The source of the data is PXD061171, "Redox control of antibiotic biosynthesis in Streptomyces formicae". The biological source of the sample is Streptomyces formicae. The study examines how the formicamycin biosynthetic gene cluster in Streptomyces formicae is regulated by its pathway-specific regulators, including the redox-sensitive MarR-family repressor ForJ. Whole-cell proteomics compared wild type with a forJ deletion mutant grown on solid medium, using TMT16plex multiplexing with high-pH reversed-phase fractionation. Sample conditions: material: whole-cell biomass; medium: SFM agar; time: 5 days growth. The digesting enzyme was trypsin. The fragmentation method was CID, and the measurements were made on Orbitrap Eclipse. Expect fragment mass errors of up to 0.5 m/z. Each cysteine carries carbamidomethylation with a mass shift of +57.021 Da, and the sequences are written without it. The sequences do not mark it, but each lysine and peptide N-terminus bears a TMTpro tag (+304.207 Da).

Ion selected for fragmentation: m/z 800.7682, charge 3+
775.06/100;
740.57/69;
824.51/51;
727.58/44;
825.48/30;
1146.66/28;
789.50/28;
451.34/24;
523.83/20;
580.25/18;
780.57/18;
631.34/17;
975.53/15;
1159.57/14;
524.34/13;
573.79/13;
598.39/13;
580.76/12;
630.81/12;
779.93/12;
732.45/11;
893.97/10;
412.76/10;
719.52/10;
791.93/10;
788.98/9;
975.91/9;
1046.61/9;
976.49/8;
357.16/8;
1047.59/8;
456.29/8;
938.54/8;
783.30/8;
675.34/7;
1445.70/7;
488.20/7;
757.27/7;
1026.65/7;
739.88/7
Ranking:
1. ADLASGGVALTDSNPEFK 99%
Modifications: only the fixed ones
Elemental formula: C93[13C]14H172N22[15N]4O35
Precursor error: -0.1 ppm
Explained intensity: 42%
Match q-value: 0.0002
Observed mass: 2399.283 Da
Labelled peaks: 412.76 -> y4(2+), 451.34 -> y1, 488.20 -> b8(2+), 523.83 -> b9(2+), 580.25 -> b10(2+), 598.39 -> y2, 631.34 -> b11(2+), 675.34 -> b4, 727.58 -> y3, 779.93 -> b14-H2O(2+), 788.98 -> b14(2+), 824.51 -> y4, 825.48 -> y4+i, 938.54 -> y5, 975.91 -> b17(2+), 1046.61 -> b9, 1159.57 -> b10